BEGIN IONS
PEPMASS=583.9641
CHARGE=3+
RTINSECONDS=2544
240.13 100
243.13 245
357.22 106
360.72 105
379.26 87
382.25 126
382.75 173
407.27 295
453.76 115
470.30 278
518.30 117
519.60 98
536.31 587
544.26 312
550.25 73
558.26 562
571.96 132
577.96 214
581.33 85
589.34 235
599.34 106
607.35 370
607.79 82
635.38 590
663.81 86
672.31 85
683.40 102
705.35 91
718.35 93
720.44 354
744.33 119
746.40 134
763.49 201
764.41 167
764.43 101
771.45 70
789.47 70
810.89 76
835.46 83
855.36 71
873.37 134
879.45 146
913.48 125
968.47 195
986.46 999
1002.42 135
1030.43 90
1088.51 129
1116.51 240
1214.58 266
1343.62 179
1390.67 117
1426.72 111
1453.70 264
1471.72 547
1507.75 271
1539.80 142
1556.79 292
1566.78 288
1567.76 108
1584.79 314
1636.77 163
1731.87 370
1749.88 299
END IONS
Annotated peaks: [(407.27, "y3 +KIF"), (536.31, "y4 +E"), (635.38, "y5 +V"), (764.41, "y6 +E"), (879.45, "y7 +D"), (1030.43, "y8 +C[Trioxidation]"), (1507.75, "y12"), (1636.77, "y13 +E"), (243.13, "b2 +LE"), (470.30, "b4 +VK"), (607.35, "b5 +H"), (720.44, "b6 +L"), (360.72, "b6^2"), (986.46, "b8 +C[Trioxidation]D"), (558.26, "b9^2 +E"), (1214.58, "b10 +V"), (607.79, "b10^2"), (1343.62, "b11 +E"), (672.31, "b11^2"), (1471.72, "b12 +K"), (1584.79, "b13 +I"), (518.30, "y4-H2O"), (746.40, "y6-H2O"), (1390.67, "y11-H2O"), (589.34, "b5-H2O"), (968.47, "b8-H2O"), (1453.70, "b12-H2O"), (1566.78, "b13-H2O"), (1567.76, "b13-NH3"), (577.96, "precursor-H2O^3"), (1749.88, "precursor")]
Interpretation: LEVKHLC[Trioxidation]DEVEKIF
Reliability: 0.90
Modified residues: trioxidation on C7; Calculated mass: 1748.8655 Da; Mass error: +2.8 ppm; Share of listed intensity explained: 67%; Observed mass: 1748.870 Da

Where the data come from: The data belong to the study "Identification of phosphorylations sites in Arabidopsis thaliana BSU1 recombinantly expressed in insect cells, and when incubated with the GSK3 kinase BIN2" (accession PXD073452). Sample: Arabidopsis thaliana. Cleaved with chymotrypsin.